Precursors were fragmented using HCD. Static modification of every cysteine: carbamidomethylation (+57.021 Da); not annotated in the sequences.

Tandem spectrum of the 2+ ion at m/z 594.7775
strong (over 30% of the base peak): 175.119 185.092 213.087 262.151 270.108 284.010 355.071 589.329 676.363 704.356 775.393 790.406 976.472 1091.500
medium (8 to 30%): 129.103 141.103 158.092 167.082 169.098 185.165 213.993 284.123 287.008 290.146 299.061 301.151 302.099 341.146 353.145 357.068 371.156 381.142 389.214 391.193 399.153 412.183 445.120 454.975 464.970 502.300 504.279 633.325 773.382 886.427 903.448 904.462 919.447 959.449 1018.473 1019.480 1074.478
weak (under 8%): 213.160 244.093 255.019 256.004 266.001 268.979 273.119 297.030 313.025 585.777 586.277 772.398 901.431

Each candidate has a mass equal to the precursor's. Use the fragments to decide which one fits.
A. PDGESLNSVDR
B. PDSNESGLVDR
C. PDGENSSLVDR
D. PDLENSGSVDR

Option: C; peptide: PDGENSSLVDR. Matched b and y ions stand at 10 for A, 8 for B, 13 for C and 6 for D.

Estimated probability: 0.99
Peak identities:
y_1-NH3+	158.092
y_1+	175.119
a_2+	185.092
internal LV-CO	185.165
b_2+	213.087
internal LV	213.160
internal EN	244.093
b_3+	270.108
y_2-NH3+	273.119
y_2+	290.146
internal DGE	302.099
a_4+	371.156
b_4-H2O+	381.142
y_3+	389.214
b_4+	399.153
y_4+	502.300
p-H2O++	585.777
p-H2O++ iso1	586.277
y_5+	589.329
y_6+	676.363
y_7-H2O+	772.398
y_7-NH3+	773.382
y_7+	790.406
y_8-H2O+	901.431
y_8+	919.447
y_9-NH3+	959.449
y_9+	976.472
y_10-NH3+	1074.478
y_10+	1091.500